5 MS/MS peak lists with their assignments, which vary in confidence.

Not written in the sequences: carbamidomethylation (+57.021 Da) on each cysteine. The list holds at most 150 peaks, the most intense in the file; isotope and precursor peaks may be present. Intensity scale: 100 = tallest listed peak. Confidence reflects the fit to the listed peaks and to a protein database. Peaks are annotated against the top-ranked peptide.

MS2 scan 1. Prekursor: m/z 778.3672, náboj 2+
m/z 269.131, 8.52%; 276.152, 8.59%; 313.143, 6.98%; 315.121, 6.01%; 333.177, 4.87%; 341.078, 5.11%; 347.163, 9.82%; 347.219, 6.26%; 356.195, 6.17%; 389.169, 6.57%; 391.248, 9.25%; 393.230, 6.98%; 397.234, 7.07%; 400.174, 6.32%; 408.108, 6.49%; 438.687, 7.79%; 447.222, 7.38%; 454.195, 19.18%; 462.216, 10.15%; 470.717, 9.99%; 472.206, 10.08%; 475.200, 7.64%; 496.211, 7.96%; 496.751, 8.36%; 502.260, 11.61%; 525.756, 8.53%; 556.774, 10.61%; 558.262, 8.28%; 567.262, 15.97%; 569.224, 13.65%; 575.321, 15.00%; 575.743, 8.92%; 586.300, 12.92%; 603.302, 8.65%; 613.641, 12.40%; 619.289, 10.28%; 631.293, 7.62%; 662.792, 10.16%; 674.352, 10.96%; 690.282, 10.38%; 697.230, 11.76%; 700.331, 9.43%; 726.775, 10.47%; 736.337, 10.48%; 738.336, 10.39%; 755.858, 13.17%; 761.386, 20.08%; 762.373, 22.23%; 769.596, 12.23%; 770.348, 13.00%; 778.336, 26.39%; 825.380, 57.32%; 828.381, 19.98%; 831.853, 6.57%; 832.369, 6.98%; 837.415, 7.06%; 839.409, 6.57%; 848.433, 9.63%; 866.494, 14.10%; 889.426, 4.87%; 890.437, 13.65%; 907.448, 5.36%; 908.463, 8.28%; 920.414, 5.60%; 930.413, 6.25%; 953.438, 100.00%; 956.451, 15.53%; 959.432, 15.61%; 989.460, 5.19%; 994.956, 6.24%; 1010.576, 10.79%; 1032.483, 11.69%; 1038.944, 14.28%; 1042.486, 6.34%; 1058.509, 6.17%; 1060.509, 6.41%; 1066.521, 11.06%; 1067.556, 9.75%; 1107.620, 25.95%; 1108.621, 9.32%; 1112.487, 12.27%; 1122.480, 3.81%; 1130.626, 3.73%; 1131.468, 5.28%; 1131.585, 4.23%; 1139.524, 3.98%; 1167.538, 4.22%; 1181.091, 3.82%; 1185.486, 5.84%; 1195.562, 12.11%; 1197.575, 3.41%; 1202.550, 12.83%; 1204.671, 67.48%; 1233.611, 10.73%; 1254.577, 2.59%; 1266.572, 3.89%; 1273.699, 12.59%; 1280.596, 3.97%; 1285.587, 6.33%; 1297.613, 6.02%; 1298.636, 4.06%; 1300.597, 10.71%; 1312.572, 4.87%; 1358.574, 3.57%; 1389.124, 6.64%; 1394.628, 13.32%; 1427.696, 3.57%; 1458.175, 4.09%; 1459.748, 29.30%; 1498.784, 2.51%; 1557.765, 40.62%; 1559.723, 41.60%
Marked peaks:
y4 496.21
y6 +EL 738.34
y7 +S 825.38
y8 +Q 953.44
y9 +I 1066.52
y10 +E 1195.56
b6 603.30
b10 1060.51
y6-CH4SO 674.35
b5-H2O 472.21
b9-NH3 930.41
b10-H2O 1042.49
Peptide call: TSATEIQSELSSM(+15.99)R, 0.90
Bonds covered: 6 of 13

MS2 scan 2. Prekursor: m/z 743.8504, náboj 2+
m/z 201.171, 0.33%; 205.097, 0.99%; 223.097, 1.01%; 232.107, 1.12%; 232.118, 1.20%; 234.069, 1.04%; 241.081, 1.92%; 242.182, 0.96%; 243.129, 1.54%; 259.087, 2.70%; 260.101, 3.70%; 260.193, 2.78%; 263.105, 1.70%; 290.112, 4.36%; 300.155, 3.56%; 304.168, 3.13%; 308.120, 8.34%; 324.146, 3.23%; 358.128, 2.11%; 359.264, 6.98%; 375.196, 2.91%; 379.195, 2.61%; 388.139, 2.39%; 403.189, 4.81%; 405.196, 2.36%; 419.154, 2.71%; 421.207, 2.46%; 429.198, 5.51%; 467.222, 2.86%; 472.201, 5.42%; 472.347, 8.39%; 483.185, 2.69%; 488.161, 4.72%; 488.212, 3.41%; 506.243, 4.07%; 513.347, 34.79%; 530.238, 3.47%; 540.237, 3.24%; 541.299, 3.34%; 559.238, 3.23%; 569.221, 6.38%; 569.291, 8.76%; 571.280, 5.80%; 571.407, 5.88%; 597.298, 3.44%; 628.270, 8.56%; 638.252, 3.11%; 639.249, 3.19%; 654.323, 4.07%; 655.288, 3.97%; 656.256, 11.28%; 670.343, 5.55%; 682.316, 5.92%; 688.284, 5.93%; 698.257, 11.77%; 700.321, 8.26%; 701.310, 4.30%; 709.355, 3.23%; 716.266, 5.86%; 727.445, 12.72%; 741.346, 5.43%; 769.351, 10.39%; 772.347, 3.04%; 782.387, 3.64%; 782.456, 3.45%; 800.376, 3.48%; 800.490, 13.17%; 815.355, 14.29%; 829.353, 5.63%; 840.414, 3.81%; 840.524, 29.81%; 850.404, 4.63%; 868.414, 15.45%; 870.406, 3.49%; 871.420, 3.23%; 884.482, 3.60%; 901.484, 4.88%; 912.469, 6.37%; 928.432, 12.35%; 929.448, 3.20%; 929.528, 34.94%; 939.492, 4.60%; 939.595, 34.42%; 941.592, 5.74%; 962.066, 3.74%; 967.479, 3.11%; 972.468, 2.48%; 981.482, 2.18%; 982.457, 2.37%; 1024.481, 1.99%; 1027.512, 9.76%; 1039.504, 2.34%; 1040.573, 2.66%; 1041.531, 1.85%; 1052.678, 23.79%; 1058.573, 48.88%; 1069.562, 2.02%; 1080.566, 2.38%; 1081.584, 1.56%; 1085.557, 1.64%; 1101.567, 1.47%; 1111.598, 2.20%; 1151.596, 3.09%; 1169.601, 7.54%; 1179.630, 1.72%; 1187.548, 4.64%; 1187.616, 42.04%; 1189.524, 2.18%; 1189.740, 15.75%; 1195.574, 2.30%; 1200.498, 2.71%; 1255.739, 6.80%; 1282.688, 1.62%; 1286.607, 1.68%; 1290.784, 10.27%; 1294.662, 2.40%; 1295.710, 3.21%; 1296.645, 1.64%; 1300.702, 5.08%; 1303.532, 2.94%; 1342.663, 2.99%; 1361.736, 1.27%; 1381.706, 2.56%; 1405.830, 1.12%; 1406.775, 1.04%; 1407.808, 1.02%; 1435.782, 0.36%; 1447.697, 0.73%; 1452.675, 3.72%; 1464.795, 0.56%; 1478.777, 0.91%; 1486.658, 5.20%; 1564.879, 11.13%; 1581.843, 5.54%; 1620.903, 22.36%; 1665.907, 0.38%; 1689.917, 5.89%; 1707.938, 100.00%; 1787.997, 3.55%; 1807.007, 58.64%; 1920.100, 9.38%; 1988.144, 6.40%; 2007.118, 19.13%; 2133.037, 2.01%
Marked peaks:
y5 569.29
y6 +M 700.32
y7 +D 815.36
y8 +I 928.43
y9 +V 1027.51
y10 +C 1187.55
y11 +V 1286.61
b3 +EAV 300.16
y6-H2O 682.32
b6-H2O 654.32
b7-H2O 769.35
Peptide call: EAVCVIDMSSFTK, 0.90
Bonds covered: 7 of 12

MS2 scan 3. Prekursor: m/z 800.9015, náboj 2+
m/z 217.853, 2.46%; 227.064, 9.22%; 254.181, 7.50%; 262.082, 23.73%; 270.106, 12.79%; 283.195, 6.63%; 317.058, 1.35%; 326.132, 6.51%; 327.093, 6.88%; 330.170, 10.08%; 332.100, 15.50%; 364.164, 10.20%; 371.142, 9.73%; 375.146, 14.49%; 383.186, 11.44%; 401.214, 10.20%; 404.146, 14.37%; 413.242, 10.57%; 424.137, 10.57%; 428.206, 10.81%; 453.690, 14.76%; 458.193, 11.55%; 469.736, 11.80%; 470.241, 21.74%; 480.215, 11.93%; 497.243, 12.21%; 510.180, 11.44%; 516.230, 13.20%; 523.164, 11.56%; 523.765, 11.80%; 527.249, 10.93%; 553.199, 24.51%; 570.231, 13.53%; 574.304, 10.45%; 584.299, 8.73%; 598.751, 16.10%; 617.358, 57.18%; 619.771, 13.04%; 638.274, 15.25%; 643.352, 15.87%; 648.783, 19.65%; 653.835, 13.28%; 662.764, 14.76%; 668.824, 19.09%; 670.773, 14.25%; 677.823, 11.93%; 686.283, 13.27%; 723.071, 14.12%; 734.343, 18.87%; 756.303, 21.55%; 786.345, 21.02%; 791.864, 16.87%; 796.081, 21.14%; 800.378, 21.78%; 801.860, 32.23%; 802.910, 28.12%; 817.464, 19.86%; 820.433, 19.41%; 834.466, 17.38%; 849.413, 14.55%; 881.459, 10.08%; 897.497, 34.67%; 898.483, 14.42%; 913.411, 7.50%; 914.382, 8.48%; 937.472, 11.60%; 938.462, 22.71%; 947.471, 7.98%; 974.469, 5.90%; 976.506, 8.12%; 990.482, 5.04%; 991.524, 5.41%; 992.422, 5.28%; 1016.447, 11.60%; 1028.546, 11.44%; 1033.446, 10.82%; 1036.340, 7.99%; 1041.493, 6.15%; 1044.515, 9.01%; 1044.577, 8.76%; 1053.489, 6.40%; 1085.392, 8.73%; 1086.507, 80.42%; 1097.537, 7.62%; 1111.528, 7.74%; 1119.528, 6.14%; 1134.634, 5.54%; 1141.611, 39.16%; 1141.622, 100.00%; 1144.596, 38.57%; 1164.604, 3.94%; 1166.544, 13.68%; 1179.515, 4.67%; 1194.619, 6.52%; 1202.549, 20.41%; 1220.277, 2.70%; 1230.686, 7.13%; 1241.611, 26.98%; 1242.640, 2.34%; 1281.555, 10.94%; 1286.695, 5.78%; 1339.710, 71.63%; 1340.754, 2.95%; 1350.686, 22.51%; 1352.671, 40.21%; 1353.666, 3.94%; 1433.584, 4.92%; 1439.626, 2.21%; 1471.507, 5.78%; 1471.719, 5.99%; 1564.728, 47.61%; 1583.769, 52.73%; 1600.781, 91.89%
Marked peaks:
y5 617.36
y9 1044.58
y10 +P 1141.62
y11 +T 1242.64
y12 +P 1339.71
b2 +M(+15.99)N 262.08
b8 913.41
Peptide call: M(+15.99)NPTPDLQAPPYLK, 0.90
Bonds covered: 6 of 13

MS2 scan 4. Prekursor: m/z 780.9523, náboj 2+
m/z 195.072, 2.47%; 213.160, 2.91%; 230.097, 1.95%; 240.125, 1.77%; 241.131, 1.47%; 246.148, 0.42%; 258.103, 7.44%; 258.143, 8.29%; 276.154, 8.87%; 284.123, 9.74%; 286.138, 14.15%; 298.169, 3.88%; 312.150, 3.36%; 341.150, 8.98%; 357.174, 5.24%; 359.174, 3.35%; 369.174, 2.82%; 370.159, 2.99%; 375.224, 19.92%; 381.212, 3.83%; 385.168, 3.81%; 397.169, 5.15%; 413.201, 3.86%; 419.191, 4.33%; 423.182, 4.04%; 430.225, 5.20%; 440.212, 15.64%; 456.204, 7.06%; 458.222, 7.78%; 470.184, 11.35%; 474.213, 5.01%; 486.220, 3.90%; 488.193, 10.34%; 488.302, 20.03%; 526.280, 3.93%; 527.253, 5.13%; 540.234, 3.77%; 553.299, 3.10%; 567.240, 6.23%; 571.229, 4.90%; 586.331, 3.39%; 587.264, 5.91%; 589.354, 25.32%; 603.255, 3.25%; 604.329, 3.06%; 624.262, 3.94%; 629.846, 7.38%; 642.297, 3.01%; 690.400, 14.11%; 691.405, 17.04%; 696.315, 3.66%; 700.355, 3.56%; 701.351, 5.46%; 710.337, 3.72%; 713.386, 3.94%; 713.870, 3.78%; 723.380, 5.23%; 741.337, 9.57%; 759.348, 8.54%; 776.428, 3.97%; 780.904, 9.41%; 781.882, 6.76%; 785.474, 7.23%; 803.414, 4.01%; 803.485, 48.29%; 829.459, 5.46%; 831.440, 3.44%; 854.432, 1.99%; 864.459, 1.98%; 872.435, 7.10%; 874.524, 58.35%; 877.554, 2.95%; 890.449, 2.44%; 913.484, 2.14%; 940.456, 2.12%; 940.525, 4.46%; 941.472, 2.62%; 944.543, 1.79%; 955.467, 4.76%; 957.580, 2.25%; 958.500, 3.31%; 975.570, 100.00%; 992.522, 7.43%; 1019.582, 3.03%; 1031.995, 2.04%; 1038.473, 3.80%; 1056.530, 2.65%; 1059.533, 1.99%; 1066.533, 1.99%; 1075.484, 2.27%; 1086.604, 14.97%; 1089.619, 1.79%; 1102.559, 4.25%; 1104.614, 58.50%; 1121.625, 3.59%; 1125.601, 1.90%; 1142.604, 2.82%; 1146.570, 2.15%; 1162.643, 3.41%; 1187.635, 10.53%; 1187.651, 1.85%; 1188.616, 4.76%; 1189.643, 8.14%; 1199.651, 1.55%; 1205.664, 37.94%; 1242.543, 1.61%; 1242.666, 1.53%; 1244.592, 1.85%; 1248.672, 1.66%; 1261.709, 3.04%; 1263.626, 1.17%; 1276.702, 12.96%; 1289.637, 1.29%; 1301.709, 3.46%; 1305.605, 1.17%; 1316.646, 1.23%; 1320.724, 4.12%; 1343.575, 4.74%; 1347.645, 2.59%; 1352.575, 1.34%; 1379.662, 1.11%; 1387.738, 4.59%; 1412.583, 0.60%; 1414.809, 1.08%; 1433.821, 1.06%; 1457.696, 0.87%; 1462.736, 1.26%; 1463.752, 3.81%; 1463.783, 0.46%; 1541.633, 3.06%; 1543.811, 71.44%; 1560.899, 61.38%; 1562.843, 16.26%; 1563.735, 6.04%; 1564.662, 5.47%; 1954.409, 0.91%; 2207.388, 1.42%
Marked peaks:
y4 488.30
y7 +PSI 785.47
y9 +FS 1019.58
y11 +QT 1248.67
b7 776.43
b11 1188.62
b12 +I 1301.71
b13 +L 1414.81
precursor 1560.90
Peptide call: KLAQTFSPSIDILK, 0.50 or other, 0.50

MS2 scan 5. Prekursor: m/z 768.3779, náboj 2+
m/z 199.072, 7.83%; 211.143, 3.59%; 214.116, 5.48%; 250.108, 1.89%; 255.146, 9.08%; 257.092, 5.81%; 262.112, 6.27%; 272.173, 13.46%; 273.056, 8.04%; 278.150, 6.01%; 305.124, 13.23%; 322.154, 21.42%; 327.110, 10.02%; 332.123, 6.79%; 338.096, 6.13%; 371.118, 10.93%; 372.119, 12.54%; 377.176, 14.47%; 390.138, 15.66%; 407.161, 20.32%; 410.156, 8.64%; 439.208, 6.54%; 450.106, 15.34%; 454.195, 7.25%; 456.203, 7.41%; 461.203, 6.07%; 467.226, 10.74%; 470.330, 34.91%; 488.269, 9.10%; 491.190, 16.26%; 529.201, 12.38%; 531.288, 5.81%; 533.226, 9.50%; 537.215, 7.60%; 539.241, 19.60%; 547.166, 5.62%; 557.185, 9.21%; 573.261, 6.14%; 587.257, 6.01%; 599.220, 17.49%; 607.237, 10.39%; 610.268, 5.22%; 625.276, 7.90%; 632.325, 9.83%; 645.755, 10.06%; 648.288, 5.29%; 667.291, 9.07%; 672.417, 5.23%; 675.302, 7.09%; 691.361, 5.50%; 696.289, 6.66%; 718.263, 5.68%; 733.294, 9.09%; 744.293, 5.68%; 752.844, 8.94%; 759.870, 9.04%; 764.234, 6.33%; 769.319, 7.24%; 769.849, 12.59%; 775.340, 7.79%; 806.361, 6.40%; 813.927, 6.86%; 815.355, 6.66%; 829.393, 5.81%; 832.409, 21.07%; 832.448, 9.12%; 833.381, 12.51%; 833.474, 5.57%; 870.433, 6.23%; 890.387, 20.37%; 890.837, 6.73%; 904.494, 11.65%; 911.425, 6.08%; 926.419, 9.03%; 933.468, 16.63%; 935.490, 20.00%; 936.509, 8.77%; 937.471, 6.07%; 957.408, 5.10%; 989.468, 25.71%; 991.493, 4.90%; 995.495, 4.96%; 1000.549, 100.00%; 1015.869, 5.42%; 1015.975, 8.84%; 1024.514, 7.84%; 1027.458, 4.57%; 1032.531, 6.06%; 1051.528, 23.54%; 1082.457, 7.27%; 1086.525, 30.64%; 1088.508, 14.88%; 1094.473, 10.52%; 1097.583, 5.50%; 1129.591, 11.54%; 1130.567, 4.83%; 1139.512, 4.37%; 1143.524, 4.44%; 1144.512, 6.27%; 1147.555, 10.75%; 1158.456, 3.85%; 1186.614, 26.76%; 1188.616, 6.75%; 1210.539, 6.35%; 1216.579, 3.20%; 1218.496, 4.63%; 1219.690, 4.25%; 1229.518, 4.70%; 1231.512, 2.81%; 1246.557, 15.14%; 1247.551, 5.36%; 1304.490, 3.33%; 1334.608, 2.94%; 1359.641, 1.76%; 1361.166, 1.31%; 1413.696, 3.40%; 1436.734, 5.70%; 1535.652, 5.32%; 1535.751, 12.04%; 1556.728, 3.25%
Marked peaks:
y4 470.33
y6 +TT 672.42
y7 +C 832.45
y9 +PA 1000.55
y10 +E 1129.59
y11 +G 1186.61
a2 322.15
precursor-NH3 2+ 759.87
precursor 1535.75
Peptide call: WYGEPACTTPILK, 0.99
Bonds covered: 6 of 12

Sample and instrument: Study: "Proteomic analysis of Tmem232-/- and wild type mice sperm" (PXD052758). The sample originates from Mus musculus. The proteins had been digested by trypsin. The spectra were recorded on timsTOF Pro. Fragments with a clear isotope pattern were recalculated as singly charged ions.